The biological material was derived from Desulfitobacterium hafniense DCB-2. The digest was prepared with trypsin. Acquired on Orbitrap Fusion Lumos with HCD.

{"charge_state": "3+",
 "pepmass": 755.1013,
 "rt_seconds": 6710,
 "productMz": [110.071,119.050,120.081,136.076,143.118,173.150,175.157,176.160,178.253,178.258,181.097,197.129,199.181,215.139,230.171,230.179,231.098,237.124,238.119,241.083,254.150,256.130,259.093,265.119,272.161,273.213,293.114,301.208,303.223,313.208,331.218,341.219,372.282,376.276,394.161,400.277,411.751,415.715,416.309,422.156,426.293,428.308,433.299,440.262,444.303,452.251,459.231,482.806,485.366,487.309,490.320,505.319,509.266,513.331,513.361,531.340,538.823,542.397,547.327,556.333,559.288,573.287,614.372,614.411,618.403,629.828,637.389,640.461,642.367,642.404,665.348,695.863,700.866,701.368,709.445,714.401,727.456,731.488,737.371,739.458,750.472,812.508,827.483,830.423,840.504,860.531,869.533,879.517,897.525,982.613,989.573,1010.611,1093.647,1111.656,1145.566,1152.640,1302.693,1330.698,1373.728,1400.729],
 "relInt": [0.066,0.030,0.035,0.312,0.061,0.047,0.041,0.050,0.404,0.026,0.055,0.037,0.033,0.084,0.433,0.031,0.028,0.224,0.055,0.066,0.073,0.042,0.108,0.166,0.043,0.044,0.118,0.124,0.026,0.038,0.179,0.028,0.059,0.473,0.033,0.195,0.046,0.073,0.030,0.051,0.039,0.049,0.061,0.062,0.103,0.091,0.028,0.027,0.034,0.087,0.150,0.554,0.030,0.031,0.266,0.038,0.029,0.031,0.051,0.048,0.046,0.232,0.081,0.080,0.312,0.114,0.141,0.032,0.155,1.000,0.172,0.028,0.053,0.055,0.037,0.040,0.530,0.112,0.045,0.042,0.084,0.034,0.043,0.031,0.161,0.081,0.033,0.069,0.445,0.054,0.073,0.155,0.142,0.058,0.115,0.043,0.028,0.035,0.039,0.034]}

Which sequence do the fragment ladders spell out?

The precursor at m/z 755.1013, charge 3+, has a neutral mass of 2262.282 Da.

y-ion series, C-terminus onward, starting at 19.018 (water plus a proton):
y1 376.276: +357.258 = K(+229.16)
y2 505.319: +129.043 = E
y3 618.403: +113.084 = L/I
y4 731.488: +113.085 = L/I
y5 860.531: +129.043 = E
y6 989.573: +129.042 = E
y7 1152.640: +163.067 = Y
Intact peptide (MH+) less the final y ion: 1110.65 = residues left unassigned

The b series is read from the N-terminus and starts from a proton (1.007):
b1 301.208: +300.201 = A with the terminal +229.16
b2 400.277: +99.069 = V
b3 513.361: +113.084 = L/I
b4 642.404: +129.043 = E
b5 739.458: +97.054 = P
b6 840.504: +101.046 = T
b7 897.525: +57.021 = G
b8 1010.611: +113.086 = L/I
b9 1111.656: +101.045 = T

Result: [TMT6plex]-AVLEPTGITYEELLEK[TMT6plex], 2262.276 Da (calculated). Telling L from I takes more than these masses.

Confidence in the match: 99%
Ions assigned: 136.076 imm Y | 197.129 IT-H2O internal | 215.139 IT internal | 230.171 intact tag | 231.098 EE-CO internal | 237.124 TY-CO internal | 238.119 PTG-H2O internal | 241.083 EE-H2O internal | 254.150 TGI-H2O internal | 256.130 PTG internal | 259.093 EE internal | 265.119 TY internal | 272.161 TGI internal | 273.213 a1 | 293.114 YE internal | 301.208 b1 | 372.282 a2 | 376.276 y1 | 394.161 TYE internal | 400.277 b2 | 422.156 YEE internal | 485.366 a3 | 487.309 y2-H2O | 505.319 y2 | 513.361 b3 | 614.411 a4 | 618.403 y3 | 642.404 b4 | 731.488 y4 | 739.458 b5 | 812.508 a6 | 840.504 b6 | 860.531 y5 | 869.533 a7 | 879.517 b7-H2O | 897.525 b7 | 982.613 a8 | 989.573 y6 | 1010.611 b8 | 1093.647 b9-H2O | 1111.656 b9 | 1152.640 y7